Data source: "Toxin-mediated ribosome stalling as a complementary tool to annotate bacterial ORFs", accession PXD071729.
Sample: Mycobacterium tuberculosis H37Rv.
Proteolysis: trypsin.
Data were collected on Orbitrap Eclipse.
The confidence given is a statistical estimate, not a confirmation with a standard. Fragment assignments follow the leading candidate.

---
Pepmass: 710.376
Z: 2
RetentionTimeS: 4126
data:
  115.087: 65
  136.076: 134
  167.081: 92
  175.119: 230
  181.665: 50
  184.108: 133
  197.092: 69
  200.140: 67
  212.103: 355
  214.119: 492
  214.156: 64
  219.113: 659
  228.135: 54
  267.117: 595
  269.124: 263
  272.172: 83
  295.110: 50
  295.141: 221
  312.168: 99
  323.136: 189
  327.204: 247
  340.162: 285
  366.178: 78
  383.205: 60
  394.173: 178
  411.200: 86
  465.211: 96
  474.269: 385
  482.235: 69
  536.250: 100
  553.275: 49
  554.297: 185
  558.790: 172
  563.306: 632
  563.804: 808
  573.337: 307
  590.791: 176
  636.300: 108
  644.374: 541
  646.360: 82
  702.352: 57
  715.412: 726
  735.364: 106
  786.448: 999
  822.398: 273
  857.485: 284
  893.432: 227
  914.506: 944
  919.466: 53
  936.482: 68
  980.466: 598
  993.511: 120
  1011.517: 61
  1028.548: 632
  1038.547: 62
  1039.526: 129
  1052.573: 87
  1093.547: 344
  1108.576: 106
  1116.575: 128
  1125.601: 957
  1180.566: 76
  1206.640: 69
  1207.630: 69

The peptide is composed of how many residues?
Length: 14 residues.

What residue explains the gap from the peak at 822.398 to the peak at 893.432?
The peaks are 71.034 apart, matching alanine (A) with residue mass 71.037.

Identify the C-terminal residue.
R (arginine).

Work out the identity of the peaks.
- 175.119: y1
- 636.300: y6
- 735.364: y7
- 822.398: y8
- 893.432: y9
- 980.466: y10
- 1093.547: y11
- 1206.640: y12
- 214.119: b2
- 327.204: b3
- 197.092: b2-NH3

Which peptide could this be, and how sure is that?
VNILSASVTTSGDR (very high)
Further peaks fit a co-eluting peptide: YMPNGAAAAVGLER, 2+, precursor 710.36. Ions: b2 295.110, y4 474.269, y5 573.337, y6 644.374, y7 715.412, y8 786.448, y9 857.485, y10 914.506, y11 1028.548, y12 1125.601